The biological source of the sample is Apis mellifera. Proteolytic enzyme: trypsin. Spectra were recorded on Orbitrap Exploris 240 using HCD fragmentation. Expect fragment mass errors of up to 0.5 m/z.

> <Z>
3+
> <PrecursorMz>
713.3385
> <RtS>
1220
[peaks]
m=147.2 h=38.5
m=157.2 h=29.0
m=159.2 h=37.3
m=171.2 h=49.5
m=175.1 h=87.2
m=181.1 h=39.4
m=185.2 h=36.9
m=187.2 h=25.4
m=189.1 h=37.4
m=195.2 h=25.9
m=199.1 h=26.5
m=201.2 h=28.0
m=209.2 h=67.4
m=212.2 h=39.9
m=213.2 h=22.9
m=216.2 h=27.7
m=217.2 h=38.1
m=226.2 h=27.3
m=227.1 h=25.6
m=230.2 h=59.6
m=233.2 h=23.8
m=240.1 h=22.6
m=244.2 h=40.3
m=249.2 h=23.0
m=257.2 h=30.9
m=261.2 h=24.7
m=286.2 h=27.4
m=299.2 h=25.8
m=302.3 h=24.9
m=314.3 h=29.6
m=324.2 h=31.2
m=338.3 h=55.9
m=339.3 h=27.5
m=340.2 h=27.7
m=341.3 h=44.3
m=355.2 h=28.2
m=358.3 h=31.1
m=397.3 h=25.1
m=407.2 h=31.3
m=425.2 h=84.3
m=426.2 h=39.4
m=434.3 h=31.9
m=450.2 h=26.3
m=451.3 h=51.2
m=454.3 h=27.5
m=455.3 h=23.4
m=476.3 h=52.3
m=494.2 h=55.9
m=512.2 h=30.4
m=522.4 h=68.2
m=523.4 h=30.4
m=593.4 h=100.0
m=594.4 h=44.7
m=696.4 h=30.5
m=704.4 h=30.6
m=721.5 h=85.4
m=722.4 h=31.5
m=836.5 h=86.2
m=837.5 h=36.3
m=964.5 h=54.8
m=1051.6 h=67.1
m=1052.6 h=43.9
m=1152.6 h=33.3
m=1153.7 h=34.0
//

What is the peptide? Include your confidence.
EPDTSVTQQTSQDQAALYR
Confidence in the match: 99%

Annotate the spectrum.
593.4 → y5
175.1 → y1
836.5 → y7
721.5 → y6
425.2 → b4-H2O
522.4 → y4
1051.6 → y9
494.2 → b9^2
338.3 → y2
964.5 → y8
451.3 → y3
594.4 → y5 M+1
1052.6 → y9 M+1
837.5 → y7 M+1
1152.6 → y10
722.4 → y6 M+1
324.2 → b3-H2O
512.2 → b5-H2O
523.4 → y4 M+1
314.3 → a3
157.2 → y1-H2O
226.2 → y3^2
199.1 → a2

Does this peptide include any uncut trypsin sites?
No missed cleavages.

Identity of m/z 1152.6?
m/z 1152.6 is assigned as y10, that is, the last 10 residues (TSQDQAALYR), charge 1+.

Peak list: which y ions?
y1, y2, y3, y4, y5, y6, y7, y8, y9 and y10.

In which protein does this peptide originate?
Peroxisomal multifunctional enzyme type 2 (LOC409986, A0A7M7H4U4), residues 477 to 495.